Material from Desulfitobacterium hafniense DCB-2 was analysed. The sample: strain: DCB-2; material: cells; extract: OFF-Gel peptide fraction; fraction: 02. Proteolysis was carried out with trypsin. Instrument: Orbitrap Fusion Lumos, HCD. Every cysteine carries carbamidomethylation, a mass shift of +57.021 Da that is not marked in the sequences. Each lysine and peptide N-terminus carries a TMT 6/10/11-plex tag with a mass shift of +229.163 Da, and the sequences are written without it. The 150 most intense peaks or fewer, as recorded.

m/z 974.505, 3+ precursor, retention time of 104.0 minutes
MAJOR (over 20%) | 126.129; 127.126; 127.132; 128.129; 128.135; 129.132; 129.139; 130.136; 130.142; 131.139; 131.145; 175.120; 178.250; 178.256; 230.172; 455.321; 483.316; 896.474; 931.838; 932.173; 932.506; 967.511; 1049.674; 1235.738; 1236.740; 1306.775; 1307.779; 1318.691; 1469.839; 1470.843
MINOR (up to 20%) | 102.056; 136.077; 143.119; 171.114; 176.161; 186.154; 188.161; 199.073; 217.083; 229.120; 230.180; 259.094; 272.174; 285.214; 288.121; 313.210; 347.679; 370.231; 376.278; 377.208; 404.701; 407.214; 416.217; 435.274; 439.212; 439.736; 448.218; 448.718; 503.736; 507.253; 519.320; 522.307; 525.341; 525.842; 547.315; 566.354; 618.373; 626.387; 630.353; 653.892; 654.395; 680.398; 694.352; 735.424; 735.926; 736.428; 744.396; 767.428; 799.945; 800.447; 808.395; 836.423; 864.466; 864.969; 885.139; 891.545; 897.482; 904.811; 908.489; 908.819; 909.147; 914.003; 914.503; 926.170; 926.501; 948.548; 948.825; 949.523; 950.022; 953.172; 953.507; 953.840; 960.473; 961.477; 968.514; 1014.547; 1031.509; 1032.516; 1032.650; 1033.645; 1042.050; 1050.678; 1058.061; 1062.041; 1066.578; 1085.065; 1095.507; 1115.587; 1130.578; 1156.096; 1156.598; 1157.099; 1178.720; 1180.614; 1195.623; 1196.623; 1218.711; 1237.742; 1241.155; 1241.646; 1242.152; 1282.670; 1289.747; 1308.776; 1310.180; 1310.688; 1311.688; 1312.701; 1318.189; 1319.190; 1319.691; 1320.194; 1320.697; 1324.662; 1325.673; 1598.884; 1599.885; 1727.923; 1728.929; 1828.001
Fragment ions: 102.056: imm(E), 126.129: tag reporter, 127.126: tag reporter, 127.132: tag reporter, 128.129: tag reporter, 128.135: tag reporter, 129.132: tag reporter, 129.139: tag reporter, 130.136: tag reporter, 130.142: tag reporter, 131.139: tag reporter, 131.145: tag reporter, 136.077: imm(Y), 175.120: y1+, 230.172: tag ion, 288.121: SEA internal, 370.231: b2-CH4SO+, 377.208: b1+, 416.217: b2-H2O+, 435.274: y3+, 483.316: b3-CH4SO+, 519.320: a3+, 522.307: y4+, 525.341: y7++, 525.842: y7++ isotope, 547.315: b3+, 618.373: y9++, 630.353: b4-CH4SO+, 653.892: y10++, 654.395: y10++ isotope, 694.352: b4+, 735.424: y11++, 735.926: y11++ isotope, 736.428: y11++ 2nd isotope, 744.396: b5-CH4SO+, 799.945: y12++, 800.447: y12++ isotope, 808.395: b5+, 864.466: y13++, 864.969: y13++ isotope, 914.003: y14++, 914.503: y14++ isotope, 949.523: y15++, 950.022: y15++ isotope, 953.172: precursor-CH4SO+++, 953.507: precursor-CH4SO+++ isotope, 953.840: precursor-CH4SO+++ 2nd isotope, 960.473: b7-CH4SO+, 961.477: b7-CH4SO+ isotope, 1031.509: b8-CH4SO+, 1032.516: b8-CH4SO+ isotope, 1032.650: y7-NH3+, 1033.645: y7-NH3+ isotope, 1049.674: y7+, 1050.678: y7+ isotope, 1095.507: b8+, 1130.578: b9-CH4SO+, 1178.720: y8+, 1218.711: y9-NH3+, 1235.738: y9+, 1236.740: y9+ isotope, 1237.742: y9+ 2nd isotope, 1289.747: y10-NH3+, 1306.775: y10+, 1307.779: y10+ isotope, 1308.776: y10+ 2nd isotope, 1469.839: y11+, 1470.843: y11+ isotope, 1598.884: y12+, 1599.885: y12+ isotope, 1727.923: y13+, 1728.929: y13+ isotope
Call: M[Oxidation]GLM[Oxidation]NSEAVEEYAGEGLKSFIR, 99%
Molecular formula: C121[13C]8H207N29[15N]2O41S2
Matched intensity: 59%
Source protein: Carbon monoxide dehydrogenase (Dhaf_2798, B8FXA3)
Residues: 505-526